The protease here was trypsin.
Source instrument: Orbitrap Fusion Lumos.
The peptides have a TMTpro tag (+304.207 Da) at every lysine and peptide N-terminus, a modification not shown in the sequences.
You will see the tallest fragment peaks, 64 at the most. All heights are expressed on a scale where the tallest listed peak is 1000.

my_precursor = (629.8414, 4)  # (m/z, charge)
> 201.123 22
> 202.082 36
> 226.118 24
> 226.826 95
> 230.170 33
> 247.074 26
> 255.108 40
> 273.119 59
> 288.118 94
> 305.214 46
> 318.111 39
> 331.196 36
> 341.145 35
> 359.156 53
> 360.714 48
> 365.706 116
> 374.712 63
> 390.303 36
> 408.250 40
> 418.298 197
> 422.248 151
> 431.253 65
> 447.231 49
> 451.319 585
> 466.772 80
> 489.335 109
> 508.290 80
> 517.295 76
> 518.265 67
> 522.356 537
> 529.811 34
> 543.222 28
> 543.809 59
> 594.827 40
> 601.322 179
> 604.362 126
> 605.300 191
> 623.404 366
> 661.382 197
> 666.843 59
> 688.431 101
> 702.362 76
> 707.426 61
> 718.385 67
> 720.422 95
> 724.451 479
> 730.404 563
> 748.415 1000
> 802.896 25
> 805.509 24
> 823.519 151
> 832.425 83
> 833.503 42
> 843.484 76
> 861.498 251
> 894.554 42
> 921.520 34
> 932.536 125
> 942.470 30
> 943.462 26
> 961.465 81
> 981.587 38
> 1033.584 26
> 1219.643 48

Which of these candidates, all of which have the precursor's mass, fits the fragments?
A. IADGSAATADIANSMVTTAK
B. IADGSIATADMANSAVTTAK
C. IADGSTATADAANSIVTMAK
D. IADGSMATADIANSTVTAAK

B; IADGSIATADMANSAVTTAK.

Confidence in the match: 99%
Peaks accounted for: 201.123 is internal SI, 202.082 is internal NS, 247.074 is internal DM, 255.108 is internal ANS-H2O, 273.119 is internal ANS, 288.118 is internal TAD, 305.214 is intact tag, 318.111 is internal ADM, 359.156 is internal ATAD, 390.303 is a1, 418.298 is b1, 451.319 is y1, 489.335 is b2, 522.356 is y2, 604.362 is b3, 623.404 is y3, 661.382 is b4, 707.426 is y4-NH3, 720.422 is a5, 724.451 is y4, 730.404 is b5-H2O, 748.415 is b5, 805.509 is y5-H2O, 823.519 is y5, 833.503 is a6, 843.484 is b6-H2O, 861.498 is b6, 894.554 is y6, 932.536 is b7, 981.587 is y7, 1033.584 is b8, 1219.643 is b10